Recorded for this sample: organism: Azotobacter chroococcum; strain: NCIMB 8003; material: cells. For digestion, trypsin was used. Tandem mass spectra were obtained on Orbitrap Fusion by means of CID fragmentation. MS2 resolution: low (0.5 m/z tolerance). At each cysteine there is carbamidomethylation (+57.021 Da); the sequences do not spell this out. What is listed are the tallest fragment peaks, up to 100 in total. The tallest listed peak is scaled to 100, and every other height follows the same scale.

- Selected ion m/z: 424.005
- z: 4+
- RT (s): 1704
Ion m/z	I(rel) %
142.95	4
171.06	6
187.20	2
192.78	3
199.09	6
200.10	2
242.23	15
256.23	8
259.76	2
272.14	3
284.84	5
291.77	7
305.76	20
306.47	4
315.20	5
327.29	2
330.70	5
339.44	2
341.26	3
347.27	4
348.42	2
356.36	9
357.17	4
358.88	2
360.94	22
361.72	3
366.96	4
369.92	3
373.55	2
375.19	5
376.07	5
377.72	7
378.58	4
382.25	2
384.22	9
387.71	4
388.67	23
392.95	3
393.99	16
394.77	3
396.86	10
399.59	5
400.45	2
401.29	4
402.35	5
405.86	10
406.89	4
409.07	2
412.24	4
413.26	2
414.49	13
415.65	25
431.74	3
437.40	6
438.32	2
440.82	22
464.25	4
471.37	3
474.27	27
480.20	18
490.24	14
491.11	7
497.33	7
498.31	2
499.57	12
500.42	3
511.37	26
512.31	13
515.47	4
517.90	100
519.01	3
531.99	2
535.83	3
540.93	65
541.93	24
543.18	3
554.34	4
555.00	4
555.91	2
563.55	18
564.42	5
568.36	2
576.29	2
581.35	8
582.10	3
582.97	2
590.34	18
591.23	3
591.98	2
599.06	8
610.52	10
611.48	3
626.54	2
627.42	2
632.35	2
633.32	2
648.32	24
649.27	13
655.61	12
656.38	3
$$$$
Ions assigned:
517.90 y(15)+++
563.55 y(11)++
480.20 y(14)+++ or b(5)-NH3+
655.61 y(13)++
499.57 y(10)++
405.86 b(9)++
396.86 b(9)-H2O++
384.22 b(4)+
599.06 y(12)++
256.23 b(3)+
497.33 b(5)+
347.27 y(3)+
568.36 b(6)+
498.31 b(5)+ isotope
Best hit: AALQLAQGGHKTAVVTK [98%]
Mods: none
Chemical formula: C74H129N23O22
Calculated mass: 1691.9683 Da
Explained intensity: 26%
Bond coverage: 8 of 16
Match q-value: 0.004
Order not fixed by the main ion series: H10-V14, V15-K17